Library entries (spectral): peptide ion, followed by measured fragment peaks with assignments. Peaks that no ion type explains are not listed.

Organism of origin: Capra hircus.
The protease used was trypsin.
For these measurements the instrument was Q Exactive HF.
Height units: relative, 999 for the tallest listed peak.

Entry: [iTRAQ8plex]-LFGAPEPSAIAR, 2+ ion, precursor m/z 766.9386
(112.0872,80) imm R-17
(158.0930,80) y1-17
(175.1191,633) y1
(199.1082,62) int PE-28
(227.1030,209) int PE
(229.1294,89) y2-17
(238.1188,158) int PSA-18
(246.1566,135) y2
(256.1288,225) int PSA
(359.2406,56) y3
(369.2122,203) int PSAI
(390.2984,198) a1
(418.2928,817) b1
(430.2804,61) y4
(440.2510,68) int PSAIA
(482.2265,108) int PEPSA
(537.3679,91) a2
(565.3580,150) b2
(595.3088,124) int PEPSAI
(597.3381,198) y6-17
(614.3623,954) y6
(622.3791,252) b3
(693.4184,289) b4
(743.4041,61) y7
(823.4317,96) y8-17
(840.4568,613) y8
(911.4957,109) y9
(919.5148,186) b6
(968.5150,510) y10
(1097.5598,64) y11-18
(1115.5862,999) y11
Estimated confidence: secure

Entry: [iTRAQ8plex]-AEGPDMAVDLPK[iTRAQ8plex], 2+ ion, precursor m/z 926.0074
(104.0528,46) imm M
(213.0870,65) int PD
(270.1090,93) int GPD
(305.2092,229) intact tag
(348.2511,108) a1
(376.2457,973) b1
(415.1645,49) int PDMA
(451.3135,323) y1
(477.2943,199) a2
(505.2887,647) b2
(548.3668,999) y2
(562.3084,248) b3
(661.4525,232) y3
(756.3794,45) b5-18
(774.3880,529) b5
(776.4828,55) y4
(877.4379,75) a6
(905.4319,245) b6
(976.4700,273) b7
(1075.5458,51) b8
(1190.5663,306) b9
(1191.5664,426) b9 isotope
Estimated confidence: secure

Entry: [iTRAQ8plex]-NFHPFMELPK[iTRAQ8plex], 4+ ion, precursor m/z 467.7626
(102.0550,306) imm E
(104.0531,106) imm M
(110.0712,999) imm H
(217.1337,519) int PF-28
(235.1190,63) int HP
(245.1284,604) int PF
(274.6870,912) y2^2
(352.1932,959) b3^2
(376.1675,130) int PFM
(391.2652,61) a1
(400.7205,302) b4^2
(419.2506,400) b1
(451.3146,963) y1
(474.2508,695) b5^2
(538.3259,370) a2
(539.7755,125) b6^2
(548.3679,412) y2
(566.3197,895) b2
(604.2964,113) b7^2
(675.3824,381) a3
(703.3804,822) b3
Estimated confidence: secure

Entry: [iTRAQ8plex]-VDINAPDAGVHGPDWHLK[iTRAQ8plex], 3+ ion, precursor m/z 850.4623
(110.0713,999) imm H
(127.0869,56) int GP-28
(155.0818,79) int GP
(195.0878,121) int HG
(228.1346,89) int IN
(284.1247,91) int APD
(305.2090,195) intact tag
(343.1583,81) int DIN
(376.2823,86) a1
(404.2756,289) b1
(451.3146,458) y1
(519.3043,738) b2
(564.3981,225) y2
(578.8171,97) y7^2
(632.3801,131) b3
(647.3487,121) y8^2
(697.3774,85) b11^2
(701.4504,112) y3
(746.4327,349) b4
(817.4688,273) b5
(887.5392,179) y4
(1029.5486,129) b7
(1099.6045,118) y6
(1156.6268,132) y7
(1157.6124,215) b9
(1256.6705,127) b10
Estimated confidence: secure

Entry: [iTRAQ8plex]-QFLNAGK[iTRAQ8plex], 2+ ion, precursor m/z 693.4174
(305.2089,210) intact tag
(375.1974,36) int FLN
(405.2740,183) a1
(433.2677,999) b1
(451.3157,166) y1
(508.3366,252) y2
(552.3406,249) a2
(563.3105,34) b2-17
(579.3730,196) y3
(580.3359,476) b2
(665.4208,88) a3
(676.3927,76) b3-17
(779.4624,57) a4
(806.5020,126) y5
(807.4637,299) b4
(878.4894,129) b5
(935.5273,114) b6
(953.5646,206) y6
Estimated confidence: probable